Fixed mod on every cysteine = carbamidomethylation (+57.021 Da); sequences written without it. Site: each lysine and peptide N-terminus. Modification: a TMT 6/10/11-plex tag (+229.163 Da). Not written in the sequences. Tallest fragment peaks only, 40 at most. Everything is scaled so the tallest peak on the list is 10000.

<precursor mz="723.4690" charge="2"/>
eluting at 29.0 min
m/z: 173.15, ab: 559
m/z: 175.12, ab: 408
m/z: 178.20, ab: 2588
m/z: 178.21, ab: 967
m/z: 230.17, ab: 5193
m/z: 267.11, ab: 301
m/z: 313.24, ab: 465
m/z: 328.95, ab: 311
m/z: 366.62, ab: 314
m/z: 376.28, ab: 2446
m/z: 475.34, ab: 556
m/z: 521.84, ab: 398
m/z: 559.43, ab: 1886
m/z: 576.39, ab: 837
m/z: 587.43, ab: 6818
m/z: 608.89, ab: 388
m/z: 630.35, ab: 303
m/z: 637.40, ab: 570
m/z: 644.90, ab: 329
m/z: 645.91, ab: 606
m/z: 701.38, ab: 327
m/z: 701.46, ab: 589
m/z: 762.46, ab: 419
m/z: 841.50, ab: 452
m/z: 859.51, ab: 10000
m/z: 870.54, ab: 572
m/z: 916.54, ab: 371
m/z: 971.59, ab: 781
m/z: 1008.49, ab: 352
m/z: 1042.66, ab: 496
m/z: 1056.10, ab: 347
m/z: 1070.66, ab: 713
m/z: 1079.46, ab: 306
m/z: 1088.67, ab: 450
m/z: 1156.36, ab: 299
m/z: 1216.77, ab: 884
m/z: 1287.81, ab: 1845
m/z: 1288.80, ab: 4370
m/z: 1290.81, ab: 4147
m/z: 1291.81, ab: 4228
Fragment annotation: 376.28 is y1, 475.34 is y2, 576.39 is y3, 762.46 is y5, 859.51 is y6, 587.43 is b1, 870.54 is b4, 971.59 is b5, 1070.66 is b6, 841.50 is y6-H2O, 559.43 is a1, 1042.66 is a6, 230.17 is whole tag
Proposed peptides:
- KPGETVK (confidence 95%)
Modified residues: only the fixed ones
Molecular formula: C57[13C]12H119N12[15N]3O17
Intensity explained: 54%
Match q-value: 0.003
Measured neutral mass: 1444.923 Da

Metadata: This sample is of Mus musculus origin. Experimental condition: run type: fraction series; material: liver; genotype: Hlcs floxed; time: 24 h fasted; tmt mix: eGFP-injected control and iCre-injected Hlcs liver knockout; fraction: 9. Digestion protease: trypsin. Spectra were acquired by HCD fragmentation; the instrument was Orbitrap Fusion Lumos.